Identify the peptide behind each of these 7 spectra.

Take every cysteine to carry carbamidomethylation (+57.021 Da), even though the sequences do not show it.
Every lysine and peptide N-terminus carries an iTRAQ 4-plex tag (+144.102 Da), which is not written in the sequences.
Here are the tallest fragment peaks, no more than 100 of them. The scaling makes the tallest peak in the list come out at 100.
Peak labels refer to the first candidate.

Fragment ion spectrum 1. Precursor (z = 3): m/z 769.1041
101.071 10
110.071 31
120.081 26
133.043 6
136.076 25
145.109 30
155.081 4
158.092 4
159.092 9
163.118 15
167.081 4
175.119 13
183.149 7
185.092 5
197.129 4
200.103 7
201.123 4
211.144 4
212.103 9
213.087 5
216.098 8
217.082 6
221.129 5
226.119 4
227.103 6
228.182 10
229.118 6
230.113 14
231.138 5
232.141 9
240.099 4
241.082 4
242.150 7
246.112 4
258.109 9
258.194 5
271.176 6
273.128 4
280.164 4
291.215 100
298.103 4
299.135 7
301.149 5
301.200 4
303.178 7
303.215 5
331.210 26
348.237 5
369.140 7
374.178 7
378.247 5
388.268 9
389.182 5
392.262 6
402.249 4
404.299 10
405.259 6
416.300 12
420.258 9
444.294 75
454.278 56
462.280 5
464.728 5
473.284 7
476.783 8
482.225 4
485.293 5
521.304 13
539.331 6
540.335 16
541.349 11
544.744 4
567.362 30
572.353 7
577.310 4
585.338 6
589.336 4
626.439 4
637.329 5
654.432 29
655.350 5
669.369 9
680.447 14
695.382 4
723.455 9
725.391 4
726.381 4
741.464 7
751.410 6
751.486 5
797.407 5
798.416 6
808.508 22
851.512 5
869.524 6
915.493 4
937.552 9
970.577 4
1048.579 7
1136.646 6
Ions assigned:
| m/z | ion |
|---|---|
| 291.215 | y1 |
| 444.294 | b3 |
| 454.278 | y2 |
| 145.109 | cleaved tag |
| 567.362 | y3 |
| 654.432 | b5 |
| 331.210 | b2 |
| 136.076 | Y immonium |
| 808.508 | y6 |
| 680.447 | y4 |
| 230.113 | internal-QT |
| 416.300 | a3 |
| 541.349 | b4 |
| 101.071 | Q immonium |
| 232.141 | b1 |
| 258.109 | internal-QE |
| 937.552 | y7 |
| 212.103 | internal-QT-H2O |
| 723.455 | b6-H2O |
| 216.098 | internal-SQ |
| 183.149 | internal-LP-CO |
| 200.103 | internal-QA |
| 741.464 | b6 |
| 242.150 | internal-GAL |
| 1048.579 | y8-NH3 |
| 1136.646 | y9 |
| 869.524 | b7 |
| 303.215 | a2 |
| 751.486 | y5 |
| 301.149 | internal-TQA |
| 851.512 | b7-H2O |
| 211.144 | internal-LP |
| 626.439 | a5 |
| 240.099 | internal-QE-H2O |
| 201.123 | internal-IS |
| 970.577 | b8 |
Peptide call: SVLPISQTQAAQEGALLYK
Reliability: 99%
Molecular formula: C98[13C]6H173N25[15N]2O31

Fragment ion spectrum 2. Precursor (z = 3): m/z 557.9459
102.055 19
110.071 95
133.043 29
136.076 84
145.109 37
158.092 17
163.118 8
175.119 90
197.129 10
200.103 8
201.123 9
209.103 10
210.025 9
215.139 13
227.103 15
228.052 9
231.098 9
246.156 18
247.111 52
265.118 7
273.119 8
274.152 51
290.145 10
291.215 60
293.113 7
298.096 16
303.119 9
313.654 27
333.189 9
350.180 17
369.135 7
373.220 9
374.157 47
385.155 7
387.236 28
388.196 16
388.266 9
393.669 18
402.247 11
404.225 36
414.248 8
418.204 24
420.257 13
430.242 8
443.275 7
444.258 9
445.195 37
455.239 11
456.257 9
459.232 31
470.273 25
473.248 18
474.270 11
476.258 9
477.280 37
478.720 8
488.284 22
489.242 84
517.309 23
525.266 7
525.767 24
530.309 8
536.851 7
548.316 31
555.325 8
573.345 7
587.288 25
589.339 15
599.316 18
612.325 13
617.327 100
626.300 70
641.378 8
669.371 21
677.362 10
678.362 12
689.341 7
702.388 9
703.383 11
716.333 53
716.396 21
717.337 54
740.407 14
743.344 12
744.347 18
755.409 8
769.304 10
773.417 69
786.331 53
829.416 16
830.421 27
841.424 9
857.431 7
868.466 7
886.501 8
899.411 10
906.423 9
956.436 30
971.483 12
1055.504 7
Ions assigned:
| m/z | ion |
|---|---|
| 617.327 | b4 |
| 110.071 | H immonium |
| 175.119 | y1 |
| 489.242 | y4 |
| 626.300 | y5 |
| 773.417 | b6 |
| 786.331 | y6 |
| 274.152 | b1 |
| 145.109 | cleaved tag |
| 956.436 | y8 |
| 133.043 | C(cam) immonium |
| 387.236 | b2 |
| 313.654 | y5^2 |
| 470.273 | b3-H2O |
| 418.204 | y3 |
| 488.284 | b3 |
| 716.396 | b5 |
| 102.055 | E immonium |
| 599.316 | b4-H2O |
| 393.669 | y6^2 |
| 246.156 | a1 |
| 158.092 | y1-NH3 |
| 298.096 | internal-CH |
| 215.139 | internal-IT |
| 209.103 | internal-HA |
| 769.304 | y6-NH3 |
| 899.411 | y7 |
| 197.129 | internal-IT-H2O |
| 290.145 | y2 |
| 231.098 | internal-TE |
| 273.119 | y2-NH3 |
| 886.501 | b7 |
| 478.720 | y8^2 |
| 200.103 | internal-AQ |
| 755.409 | b6-H2O |
| 385.155 | y6-NH3^2 |
| 1055.504 | y9 |
| 369.135 | internal-CHA |
Peptide call: EITEVGLCHAQDR
Reliability: 99%
Molecular formula: C66[13C]3H114N21[15N]O24S

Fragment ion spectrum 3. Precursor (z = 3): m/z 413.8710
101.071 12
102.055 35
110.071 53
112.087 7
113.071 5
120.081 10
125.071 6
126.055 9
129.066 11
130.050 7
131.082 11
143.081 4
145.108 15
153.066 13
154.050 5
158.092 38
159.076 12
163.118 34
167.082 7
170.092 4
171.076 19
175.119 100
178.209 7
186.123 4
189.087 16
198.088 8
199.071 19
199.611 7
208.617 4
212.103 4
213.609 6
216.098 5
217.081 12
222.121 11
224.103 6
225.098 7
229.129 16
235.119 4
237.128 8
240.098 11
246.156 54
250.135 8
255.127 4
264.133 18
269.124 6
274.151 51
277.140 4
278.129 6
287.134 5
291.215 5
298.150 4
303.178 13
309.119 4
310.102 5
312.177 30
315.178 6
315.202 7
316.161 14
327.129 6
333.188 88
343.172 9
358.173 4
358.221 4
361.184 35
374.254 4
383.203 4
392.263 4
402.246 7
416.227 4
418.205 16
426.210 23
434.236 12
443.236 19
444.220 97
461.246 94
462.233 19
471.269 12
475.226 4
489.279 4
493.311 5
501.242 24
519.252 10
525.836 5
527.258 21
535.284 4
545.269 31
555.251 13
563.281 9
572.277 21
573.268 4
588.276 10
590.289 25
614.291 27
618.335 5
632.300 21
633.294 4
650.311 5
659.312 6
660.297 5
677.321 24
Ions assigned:
| m/z | ion |
|---|---|
| 175.119 | y1 |
| 444.220 | b3-H2O |
| 461.246 | y4 |
| 333.188 | y3 |
| 246.156 | y2 |
| 274.151 | b1 |
| 158.092 | y1-NH3 |
| 361.184 | b2 |
| 102.055 | E immonium |
| 545.269 | b4-H2O |
| 590.289 | y5 |
| 677.321 | y6 |
| 572.277 | y5-H2O |
| 632.300 | b5-H2O |
| 199.071 | internal-SE-H2O |
| 462.233 | b3 |
| 443.236 | y4-H2O |
| 171.076 | internal-ST-H2O |
| 229.129 | y2-NH3 |
| 189.087 | internal-ST |
| 145.108 | cleaved tag |
| 316.161 | y3-NH3 |
| 101.071 | Q immonium |
| 159.076 | internal-SA |
| 434.236 | a3 |
| 217.081 | internal-SE |
| 222.121 | y4-H2O^2 |
| 131.082 | internal-SA-CO |
| 343.172 | b2-H2O |
| 563.281 | b4 |
| 198.088 | internal-QS-H2O |
| 112.087 | R-NH3 immonium |
| 659.312 | y6-H2O |
| 315.178 | y3-H2O |
| 287.134 | y5-NH3^2 |
| 216.098 | internal-QS |
| 660.297 | y6-NH3 |
| 650.311 | b5 |
| 535.284 | a4 |
| 573.268 | y5-NH3 |
Peptide call: ESTTSEQSAR
Reliability: 99%
Molecular formula: C45[13C]3H82N15[15N]O22

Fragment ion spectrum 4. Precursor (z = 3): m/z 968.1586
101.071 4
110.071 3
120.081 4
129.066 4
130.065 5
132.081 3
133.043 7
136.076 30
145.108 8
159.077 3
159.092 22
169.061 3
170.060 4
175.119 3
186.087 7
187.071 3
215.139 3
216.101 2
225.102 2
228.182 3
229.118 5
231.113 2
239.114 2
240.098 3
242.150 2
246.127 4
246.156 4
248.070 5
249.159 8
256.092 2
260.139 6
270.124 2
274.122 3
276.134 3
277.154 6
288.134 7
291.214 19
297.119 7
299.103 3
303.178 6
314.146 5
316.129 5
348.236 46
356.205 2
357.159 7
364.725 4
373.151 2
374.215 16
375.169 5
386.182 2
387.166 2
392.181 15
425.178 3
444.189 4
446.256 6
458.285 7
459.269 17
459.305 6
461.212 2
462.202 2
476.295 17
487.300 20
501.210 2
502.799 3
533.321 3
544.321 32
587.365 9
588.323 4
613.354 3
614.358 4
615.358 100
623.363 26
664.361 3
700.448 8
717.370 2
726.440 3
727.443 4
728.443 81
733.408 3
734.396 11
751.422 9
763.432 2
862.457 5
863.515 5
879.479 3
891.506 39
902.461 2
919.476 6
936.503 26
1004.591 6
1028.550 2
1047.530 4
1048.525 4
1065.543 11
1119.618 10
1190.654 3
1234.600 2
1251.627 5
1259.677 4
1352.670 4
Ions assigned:
| m/z | ion |
|---|---|
| 615.358 | b5 |
| 728.443 | b6 |
| 348.236 | y2 |
| 891.506 | b7 |
| 544.321 | b4 |
| 136.076 | Y immonium |
| 936.503 | y7 |
| 623.363 | y4 |
| 159.092 | W immonium |
| 487.300 | b3 |
| 291.214 | y1 |
| 459.269 | y3-NH3 |
| 476.295 | y3 |
| 374.215 | b2 |
| 392.181 | internal-YID |
| 1065.543 | y8 |
| 734.396 | y5-NH3 |
| 1119.618 | b9 |
| 587.365 | a5 |
| 751.422 | y5 |
| 145.108 | cleaved tag |
| 249.159 | internal-IY-CO |
| 700.448 | a6 |
| 458.285 | y3-H2O |
| 133.043 | C(cam) immonium |
| 288.134 | internal-TW |
| 357.159 | internal-CLT-H2O |
| 186.087 | internal-GQ |
| 459.305 | a3 |
| 260.139 | internal-TW-CO |
| 919.476 | y7-NH3 |
| 1004.591 | b8 |
| 277.154 | internal-IY |
| 248.070 | internal-SC |
| 863.515 | a7 |
| 229.118 | internal-ID |
| 314.146 | internal-GQQ |
| 316.129 | internal-WE |
| 862.457 | y6-NH3 |
| 1251.627 | y9 |
| 375.169 | internal-CLT |
| 1048.525 | y8-NH3 |
| 246.156 | b1 |
| 246.127 | internal-CL-CO |
| 129.066 | internal-GA |
| 1352.670 | y10 |
| 101.071 | Q immonium |
| 1259.677 | b11-H2O |
| 1047.530 | y8-H2O |
| 120.081 | F immonium |
| 187.071 | internal-DA |
| 159.077 | internal-AS |
| 274.122 | internal-CL |
| 879.479 | y6 |
| 215.139 | internal-LT |
| 276.134 | internal-QF |
| 1190.654 | b10 |
| 242.150 | internal-QL |
| 501.210 | internal-WEGQ |
| 461.212 | internal-GQQF |
| 356.205 | b2-H2O |
| 1234.600 | y9-NH3 |
| 462.202 | internal-SCLT |
| 270.124 | internal-TW-H2O |
| 373.151 | internal-WEG |
Peptide call: TQLGAIYIDASCLTWEGQQFQGK
Reliability: 99%
Molecular formula: C124[13C]6H200N32[15N]2O39S

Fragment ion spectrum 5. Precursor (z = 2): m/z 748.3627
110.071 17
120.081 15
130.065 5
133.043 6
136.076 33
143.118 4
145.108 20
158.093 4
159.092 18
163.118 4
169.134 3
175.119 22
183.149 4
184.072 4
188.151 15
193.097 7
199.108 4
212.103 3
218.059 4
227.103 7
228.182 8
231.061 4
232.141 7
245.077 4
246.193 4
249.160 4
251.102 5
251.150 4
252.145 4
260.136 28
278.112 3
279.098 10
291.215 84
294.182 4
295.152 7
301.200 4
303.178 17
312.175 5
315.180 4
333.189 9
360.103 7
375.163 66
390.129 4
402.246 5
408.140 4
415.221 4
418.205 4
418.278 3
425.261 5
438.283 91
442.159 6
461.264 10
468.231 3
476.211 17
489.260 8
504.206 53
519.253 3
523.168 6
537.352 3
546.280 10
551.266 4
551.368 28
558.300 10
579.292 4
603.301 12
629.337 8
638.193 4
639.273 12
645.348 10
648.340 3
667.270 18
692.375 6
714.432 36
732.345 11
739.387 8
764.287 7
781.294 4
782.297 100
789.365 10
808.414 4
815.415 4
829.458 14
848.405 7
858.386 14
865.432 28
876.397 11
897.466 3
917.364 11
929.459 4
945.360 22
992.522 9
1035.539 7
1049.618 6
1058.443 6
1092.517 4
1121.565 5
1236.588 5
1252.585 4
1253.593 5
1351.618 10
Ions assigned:
| m/z | ion |
|---|---|
| 782.297 | b5 |
| 438.283 | y2 |
| 291.215 | y1 |
| 375.163 | b2 |
| 504.206 | b3 |
| 714.432 | y4 |
| 136.076 | Y immonium |
| 260.136 | b1 |
| 551.368 | y3 |
| 945.360 | b6 |
| 145.108 | cleaved tag |
| 667.270 | b4 |
| 476.211 | a3 |
| 120.081 | F immonium |
| 829.458 | y5 |
| 639.273 | a4 |
| 917.364 | a6 |
| 279.098 | internal-YD |
| 992.522 | y6 |
| 232.141 | a1 |
| 764.287 | b5-H2O |
| 523.168 | internal-DEYD |
| 1058.443 | b7 |
| 442.159 | internal-YDY |
| 251.102 | internal-YD-CO |
| 1121.565 | y7 |
| 1236.588 | y8 |
| 408.140 | internal-DEY |
| 245.077 | internal-DE |
| 390.129 | internal-DEY-H2O |
Peptide call: DDEYDYLFK
Reliability: 99%
Molecular formula: C64[13C]6H98N12[15N]2O22

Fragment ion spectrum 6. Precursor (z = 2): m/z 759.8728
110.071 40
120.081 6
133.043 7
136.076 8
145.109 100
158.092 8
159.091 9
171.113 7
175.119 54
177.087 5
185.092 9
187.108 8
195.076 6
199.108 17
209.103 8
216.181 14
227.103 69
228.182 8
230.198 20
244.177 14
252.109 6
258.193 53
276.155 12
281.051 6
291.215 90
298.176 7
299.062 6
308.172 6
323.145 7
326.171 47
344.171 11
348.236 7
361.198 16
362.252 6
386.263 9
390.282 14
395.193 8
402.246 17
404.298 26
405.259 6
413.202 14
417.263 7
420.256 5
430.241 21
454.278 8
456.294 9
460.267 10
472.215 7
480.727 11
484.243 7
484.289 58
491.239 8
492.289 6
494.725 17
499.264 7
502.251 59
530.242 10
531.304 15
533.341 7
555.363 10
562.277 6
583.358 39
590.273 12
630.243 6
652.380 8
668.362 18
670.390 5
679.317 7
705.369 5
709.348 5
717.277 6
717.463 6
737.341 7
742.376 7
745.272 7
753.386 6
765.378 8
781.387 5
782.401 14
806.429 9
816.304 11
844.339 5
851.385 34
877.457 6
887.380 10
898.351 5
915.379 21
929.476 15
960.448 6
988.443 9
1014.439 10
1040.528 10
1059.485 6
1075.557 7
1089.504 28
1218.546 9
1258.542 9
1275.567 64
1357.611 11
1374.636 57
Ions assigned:
| m/z | ion |
|---|---|
| 145.109 | cleaved tag |
| 1275.567 | y10 |
| 175.119 | y1 |
| 326.171 | y5-NH3^2 |
| 110.071 | H immonium |
| 851.385 | b6 |
| 1089.504 | y8 |
| 430.241 | b3 |
| 668.362 | y5 |
| 494.725 | b7^2 |
| 402.246 | a3 |
| 361.198 | y2 |
| 531.304 | y4 |
| 929.476 | y7 |
| 216.181 | a1 |
| 782.401 | y6 |
| 244.177 | b1 |
| 590.273 | b4 |
| 344.171 | y2-NH3 |
| 530.242 | b8^2 |
| 460.267 | y3 |
| 1218.546 | y9 |
| 988.443 | b7 |
| 159.091 | W immonium |
| 1258.542 | y10-NH3 |
| 158.092 | y1-NH3 |
| 765.378 | y6-NH3 |
| 737.341 | b5 |
| 323.145 | internal-NHA |
| 133.043 | C(cam) immonium |
| 1059.485 | b8 |
| 120.081 | F immonium |
| 308.172 | internal-HAV |
| 960.448 | a7 |
| 562.277 | a4 |
| 709.348 | a5 |
Peptide call: VGECFNHAVWR
Reliability: 99%
Molecular formula: C65[13C]3H99N20[15N]O17S

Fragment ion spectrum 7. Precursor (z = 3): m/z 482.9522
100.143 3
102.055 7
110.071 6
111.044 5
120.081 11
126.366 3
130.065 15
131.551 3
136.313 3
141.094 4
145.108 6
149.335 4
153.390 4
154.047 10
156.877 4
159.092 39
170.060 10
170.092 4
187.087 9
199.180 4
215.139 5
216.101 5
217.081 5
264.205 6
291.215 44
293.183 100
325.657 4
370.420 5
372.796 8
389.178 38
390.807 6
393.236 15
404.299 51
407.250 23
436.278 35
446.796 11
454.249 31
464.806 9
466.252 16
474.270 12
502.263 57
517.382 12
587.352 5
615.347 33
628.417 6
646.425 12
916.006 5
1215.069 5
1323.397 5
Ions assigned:
| m/z | ion |
|---|---|
| 502.263 | b3 |
| 404.299 | y2 |
| 291.215 | y1 |
| 159.092 | W immonium |
| 389.178 | b2 |
| 615.347 | b4 |
| 474.270 | a3 |
| 646.425 | y4 |
| 517.382 | y3 |
| 102.055 | E immonium |
| 628.417 | y4-H2O |
| 145.108 | cleaved tag |
| 587.352 | y8^2 |
Peptide call: EDLIWEILK
Reliability: 99%
Molecular formula: C63[13C]6H111N13[15N]2O18

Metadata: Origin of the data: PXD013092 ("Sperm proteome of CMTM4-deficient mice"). Derived from Mus musculus. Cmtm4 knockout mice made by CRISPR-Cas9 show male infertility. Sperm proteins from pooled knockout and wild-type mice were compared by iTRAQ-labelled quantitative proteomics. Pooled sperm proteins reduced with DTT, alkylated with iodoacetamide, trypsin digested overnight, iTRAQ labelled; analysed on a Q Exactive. Digestion of the proteins employed trypsin. Mass spectrometer used: Q Exactive.